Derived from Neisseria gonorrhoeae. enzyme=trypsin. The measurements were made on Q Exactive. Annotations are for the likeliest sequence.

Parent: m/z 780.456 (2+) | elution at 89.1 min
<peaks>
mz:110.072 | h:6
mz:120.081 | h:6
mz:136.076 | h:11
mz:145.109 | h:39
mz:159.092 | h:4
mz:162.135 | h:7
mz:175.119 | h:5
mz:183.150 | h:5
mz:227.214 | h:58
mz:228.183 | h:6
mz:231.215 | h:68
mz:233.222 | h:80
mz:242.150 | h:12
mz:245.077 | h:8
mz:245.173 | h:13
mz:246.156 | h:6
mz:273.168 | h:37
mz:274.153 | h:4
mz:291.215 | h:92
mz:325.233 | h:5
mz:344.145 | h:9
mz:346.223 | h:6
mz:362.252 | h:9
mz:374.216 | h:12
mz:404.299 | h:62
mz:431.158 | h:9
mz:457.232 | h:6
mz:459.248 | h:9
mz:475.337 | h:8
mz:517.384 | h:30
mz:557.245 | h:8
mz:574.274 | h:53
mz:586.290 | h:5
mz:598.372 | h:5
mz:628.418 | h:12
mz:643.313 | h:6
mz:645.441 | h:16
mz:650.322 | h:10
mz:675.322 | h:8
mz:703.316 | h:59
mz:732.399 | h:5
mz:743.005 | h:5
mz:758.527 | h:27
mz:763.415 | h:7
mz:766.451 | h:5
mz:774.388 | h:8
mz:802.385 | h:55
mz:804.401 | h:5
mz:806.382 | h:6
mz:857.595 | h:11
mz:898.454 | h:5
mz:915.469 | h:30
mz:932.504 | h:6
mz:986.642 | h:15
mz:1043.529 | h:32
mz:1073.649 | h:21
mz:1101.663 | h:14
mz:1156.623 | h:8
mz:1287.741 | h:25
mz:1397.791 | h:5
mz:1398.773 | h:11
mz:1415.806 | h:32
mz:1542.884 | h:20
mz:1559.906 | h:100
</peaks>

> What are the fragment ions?
291.215  y1
404.299  y2
517.384  y3
645.441  y4
758.527  y5
857.595  y6
986.642  y7
1101.663  y8
1287.741  y9
273.168  b1
459.248  b2
574.274  b3
703.316  b4
802.385  b5
915.469  b6
1043.529  b7
628.418  y4-NH3
557.245  b3-NH3
245.173  a1
675.322  a4
774.388  a5
1559.906  p
242.150  LQ internal
245.077  DE internal
344.145  DEV internal
431.158  WDE internal
457.232  DEVL internal
159.092  immonium W
145.109  intact tag

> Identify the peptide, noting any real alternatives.
(+144.10)-QWDEVLQIIK(+144.10)
Probability: 99%

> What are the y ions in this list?
y1, y2, y3, y4, y5, y6, y7, y8 and y9.